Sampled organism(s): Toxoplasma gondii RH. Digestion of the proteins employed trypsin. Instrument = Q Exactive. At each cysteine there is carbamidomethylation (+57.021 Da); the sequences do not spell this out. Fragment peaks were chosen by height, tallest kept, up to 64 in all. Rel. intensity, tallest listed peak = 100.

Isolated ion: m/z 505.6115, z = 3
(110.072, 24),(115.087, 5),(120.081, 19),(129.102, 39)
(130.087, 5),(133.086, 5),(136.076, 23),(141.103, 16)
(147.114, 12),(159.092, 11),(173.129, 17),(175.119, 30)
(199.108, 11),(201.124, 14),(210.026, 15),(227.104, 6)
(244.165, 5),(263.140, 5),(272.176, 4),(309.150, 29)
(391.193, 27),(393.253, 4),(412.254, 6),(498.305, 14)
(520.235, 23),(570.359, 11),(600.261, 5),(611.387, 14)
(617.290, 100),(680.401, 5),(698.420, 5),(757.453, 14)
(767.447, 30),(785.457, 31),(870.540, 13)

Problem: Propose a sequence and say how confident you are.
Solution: IRDILSSLPESER, almost certain, 99%

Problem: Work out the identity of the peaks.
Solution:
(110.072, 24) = ?,(115.087, 5) = ?,(120.081, 19) = ?,(129.102, 39) = ?
(130.087, 5) = ?,(133.086, 5) = ?,(136.076, 23) = ?,(141.103, 16) = ?
(147.114, 12) = ?,(159.092, 11) = ?,(173.129, 17) = int LS-CO,(175.119, 30) = y1
(199.108, 11) = int PE-CO,(201.124, 14) = int LS,(210.026, 15) = ?,(227.104, 6) = int PE
(244.165, 5) = ?,(263.140, 5) = ?,(272.176, 4) = ?,(309.150, 29) = y5^2
(391.193, 27) = y3,(393.253, 4) = ?,(412.254, 6) = ?,(498.305, 14) = b4
(520.235, 23) = y4,(570.359, 11) = ?,(600.261, 5) = y5-NH3,(611.387, 14) = b5
(617.290, 100) = y5,(680.401, 5) = ?,(698.420, 5) = b6,(757.453, 14) = a7
(767.447, 30) = b7-H2O,(785.457, 31) = b7,(870.540, 13) = ?

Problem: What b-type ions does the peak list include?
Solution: b4, b5, b6 and b7.

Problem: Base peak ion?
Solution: At m/z 617.290: y5, corresponding to the last 5 residues (PESER), charge 1+.